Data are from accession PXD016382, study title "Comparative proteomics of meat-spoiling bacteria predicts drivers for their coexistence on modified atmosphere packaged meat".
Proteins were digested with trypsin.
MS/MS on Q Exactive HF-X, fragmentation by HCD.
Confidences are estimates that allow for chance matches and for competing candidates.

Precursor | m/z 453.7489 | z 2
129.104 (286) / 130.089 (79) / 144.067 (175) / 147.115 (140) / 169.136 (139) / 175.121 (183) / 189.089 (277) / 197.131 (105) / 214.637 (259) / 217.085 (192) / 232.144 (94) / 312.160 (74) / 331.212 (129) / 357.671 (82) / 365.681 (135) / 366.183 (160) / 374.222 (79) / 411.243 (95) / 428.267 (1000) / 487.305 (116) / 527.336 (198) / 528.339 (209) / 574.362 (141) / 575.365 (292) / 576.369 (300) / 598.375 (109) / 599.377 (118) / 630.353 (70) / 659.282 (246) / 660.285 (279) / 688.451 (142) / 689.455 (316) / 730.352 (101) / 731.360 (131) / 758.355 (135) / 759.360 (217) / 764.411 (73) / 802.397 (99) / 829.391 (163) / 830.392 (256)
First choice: AANYLAQR (prob. 90%)
Mods: none
Formula: C39H63N13O12
Monoisotopic mass: 905.4719 Da
Precursor error: +12.5 ppm
Cleavages seen: 4 of 7
Residues whose order the peaks leave open: N3-Y4, A6-Q7
Annotation:
- y1, 175.12
- y3, 374.22
- y4, 487.31
- y6, 764.41